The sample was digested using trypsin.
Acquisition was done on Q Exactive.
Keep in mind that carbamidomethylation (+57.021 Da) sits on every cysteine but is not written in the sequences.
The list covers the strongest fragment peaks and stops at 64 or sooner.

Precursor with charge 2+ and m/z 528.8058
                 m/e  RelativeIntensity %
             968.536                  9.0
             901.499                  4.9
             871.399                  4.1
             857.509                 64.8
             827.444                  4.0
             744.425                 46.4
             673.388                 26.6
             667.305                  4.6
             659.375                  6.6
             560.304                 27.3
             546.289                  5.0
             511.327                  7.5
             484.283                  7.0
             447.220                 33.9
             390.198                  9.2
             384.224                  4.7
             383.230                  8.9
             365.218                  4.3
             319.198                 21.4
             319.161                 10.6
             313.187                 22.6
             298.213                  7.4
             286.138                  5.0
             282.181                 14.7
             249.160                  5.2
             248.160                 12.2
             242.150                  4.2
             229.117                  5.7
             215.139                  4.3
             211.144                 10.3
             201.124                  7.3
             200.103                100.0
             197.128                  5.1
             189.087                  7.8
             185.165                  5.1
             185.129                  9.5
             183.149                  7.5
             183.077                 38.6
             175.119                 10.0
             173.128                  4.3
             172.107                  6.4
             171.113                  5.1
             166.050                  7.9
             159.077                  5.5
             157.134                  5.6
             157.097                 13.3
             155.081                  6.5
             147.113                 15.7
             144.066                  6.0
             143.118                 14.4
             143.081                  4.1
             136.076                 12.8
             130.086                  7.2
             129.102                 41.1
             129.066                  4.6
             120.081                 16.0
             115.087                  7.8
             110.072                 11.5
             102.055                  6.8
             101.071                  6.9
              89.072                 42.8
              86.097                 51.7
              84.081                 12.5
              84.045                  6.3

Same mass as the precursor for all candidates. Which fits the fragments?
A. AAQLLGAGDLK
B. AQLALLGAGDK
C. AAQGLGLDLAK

B - AQLALLGAGDK.

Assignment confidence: near certain
Assigned peaks: 147.113 y1 | 319.161 y3 | 390.198 y4 | 447.220 y5 | 560.304 y6 | 673.388 y7 | 744.425 y8 | 857.509 y9 | 200.103 b2 | 313.187 b3 | 384.224 b4 | 129.102 y1-H2O | 130.086 y1-NH3 | 968.536 y10-NH3 | 484.283 y10-H2O++ | 183.077 b2-NH3 | 172.107 a2 | 129.066 GA internal | 143.118 LG-CO internal | 157.134 LA-CO internal | 171.113 LG internal | 185.129 LA internal | 242.150 QL internal | 298.213 LAL internal | 84.045 Q-NH3 immonium | 84.081 K-NH3 immonium | 86.097 L/I immonium | 101.071 Q immonium